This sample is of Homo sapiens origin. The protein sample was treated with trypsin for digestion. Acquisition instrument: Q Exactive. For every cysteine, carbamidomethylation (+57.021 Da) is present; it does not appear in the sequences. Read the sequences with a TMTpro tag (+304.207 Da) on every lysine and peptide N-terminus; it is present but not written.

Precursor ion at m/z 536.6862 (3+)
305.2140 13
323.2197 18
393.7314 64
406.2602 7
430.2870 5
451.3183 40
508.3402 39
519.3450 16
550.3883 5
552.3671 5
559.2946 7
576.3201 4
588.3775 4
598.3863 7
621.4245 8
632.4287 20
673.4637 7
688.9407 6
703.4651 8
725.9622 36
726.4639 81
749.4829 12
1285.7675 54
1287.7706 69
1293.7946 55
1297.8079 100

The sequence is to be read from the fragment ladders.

Neutral mass 1607.037 Da (precursor m/z 536.6862, 3+).

y series (read from the C-terminus; start 19.018, water plus a proton):
y1 451.3183: +432.3005 = K(+304.21)
y2 508.3402: +57.0219 = G
y3 621.4245: +113.0843 = L/I
y4 749.4829: +128.0584 = Q
From the last y ion up to MH+: 858.56 = unidentified residues

b ladder, read from the N-terminal end, beginning with a proton (1.007):
b1 406.2602: +405.2529 = T with the terminal +304.21
b2 519.3450: +113.0848 = L/I
b3 632.4287: +113.0837 = L/I
b4 703.4651: +71.0364 = A

b 703.4651 plus y 749.4829 differs from the neutral mass plus two protons by 156.10 = R

Record: peptide TLLARQIGK, matched; mass 1607.038 Da, calculated. The steps do not tell L from I, so the letters chosen there are not shown by the ladders.

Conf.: 99%
Assignments:
m/z 451.3183: y1
m/z 508.3402: y2
m/z 621.4245: y3
m/z 749.4829: y4
m/z 406.2602: b1
m/z 519.3450: b2
m/z 632.4287: b3
m/z 703.4651: b4
m/z 430.2870: b5^2
m/z 305.2140: tag ion